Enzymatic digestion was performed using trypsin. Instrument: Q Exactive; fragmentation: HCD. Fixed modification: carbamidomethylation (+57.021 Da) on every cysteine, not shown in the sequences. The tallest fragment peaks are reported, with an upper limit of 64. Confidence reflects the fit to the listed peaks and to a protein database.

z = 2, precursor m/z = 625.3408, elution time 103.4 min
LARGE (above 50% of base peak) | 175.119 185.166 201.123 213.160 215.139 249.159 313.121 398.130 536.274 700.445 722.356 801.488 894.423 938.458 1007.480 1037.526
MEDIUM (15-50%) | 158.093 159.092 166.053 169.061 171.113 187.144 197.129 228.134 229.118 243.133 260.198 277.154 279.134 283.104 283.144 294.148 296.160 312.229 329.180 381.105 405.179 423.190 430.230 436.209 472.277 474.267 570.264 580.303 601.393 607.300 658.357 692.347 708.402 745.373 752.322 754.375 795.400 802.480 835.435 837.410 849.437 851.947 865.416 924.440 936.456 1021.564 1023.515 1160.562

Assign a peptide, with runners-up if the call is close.
LVVTSEFGEIR
Reliability: very high, 99%
Other possibilities: none in contention

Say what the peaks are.
* 938.458 = y8
* 185.166 = a2
* 213.160 = b2
* 1037.526 = y9
* 175.119 = y1
* 837.410 = y7
* 474.267 = y4
* 312.229 = b3
* 158.093 = y1-17
Probable second peptide in the scan: EGNDLWLEM(ox)K, charge 2, m/z 625.79; its peaks: y2 294.148, y3 423.190, y4 536.274, y5 722.356, y6 835.435